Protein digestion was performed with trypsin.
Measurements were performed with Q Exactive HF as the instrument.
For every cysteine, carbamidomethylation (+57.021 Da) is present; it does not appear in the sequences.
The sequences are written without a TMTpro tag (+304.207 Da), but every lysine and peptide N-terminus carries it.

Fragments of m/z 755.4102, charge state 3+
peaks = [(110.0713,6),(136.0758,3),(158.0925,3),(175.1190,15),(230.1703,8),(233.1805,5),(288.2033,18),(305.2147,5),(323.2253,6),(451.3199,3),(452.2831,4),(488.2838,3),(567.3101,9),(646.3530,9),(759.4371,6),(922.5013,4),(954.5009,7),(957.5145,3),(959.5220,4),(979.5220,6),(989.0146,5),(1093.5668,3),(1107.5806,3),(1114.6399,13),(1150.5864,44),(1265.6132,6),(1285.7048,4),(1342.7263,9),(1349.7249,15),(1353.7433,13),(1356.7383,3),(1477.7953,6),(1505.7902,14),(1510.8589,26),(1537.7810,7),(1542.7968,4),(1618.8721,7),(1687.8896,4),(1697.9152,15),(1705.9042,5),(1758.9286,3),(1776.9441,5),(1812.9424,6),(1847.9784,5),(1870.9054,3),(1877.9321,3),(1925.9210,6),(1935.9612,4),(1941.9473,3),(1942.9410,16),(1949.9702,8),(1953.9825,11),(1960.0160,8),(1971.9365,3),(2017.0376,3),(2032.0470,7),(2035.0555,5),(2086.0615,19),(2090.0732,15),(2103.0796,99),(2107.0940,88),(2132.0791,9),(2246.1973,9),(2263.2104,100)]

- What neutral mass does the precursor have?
  Subtract 1.00728 from the m/z and multiply the result by 3: 2263.209 Da.

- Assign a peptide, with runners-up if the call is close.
  FDKDGNGYISAAELR
ID confidence: 0.99

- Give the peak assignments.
  - y1, 175.1190
- y2, 288.2033
- y4, 488.2838
- y6, 646.3530
- y7, 759.4371
- y8, 922.5013
- y9, 979.5220
- y10, 1093.5668
- y11, 1150.5864
- y12, 1265.6132
- y13, 1697.9152
- y14, 1812.9424
- b1, 452.2831
- b2, 567.3101
- b4, 1114.6399
- b6, 1285.7048
- b7, 1342.7263
- b8, 1505.7902
- b9, 1618.8721
- b10, 1705.9042
- b11, 1776.9441
- b12, 1847.9784
- b13^2, 989.0146
- y1-17, 158.0925
- b10-18, 1687.8896
- b11-18, 1758.9286
- a8, 1477.7953
- Imm-Y, 136.0758
- intact tag, 305.2147

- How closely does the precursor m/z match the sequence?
  Taking 755.4104 as the calculated m/z, the error equals -0.3 ppm.

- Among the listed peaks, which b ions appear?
  b1, b2, b4, b6, b7, b8, b9, b10, b11, b12 and b13.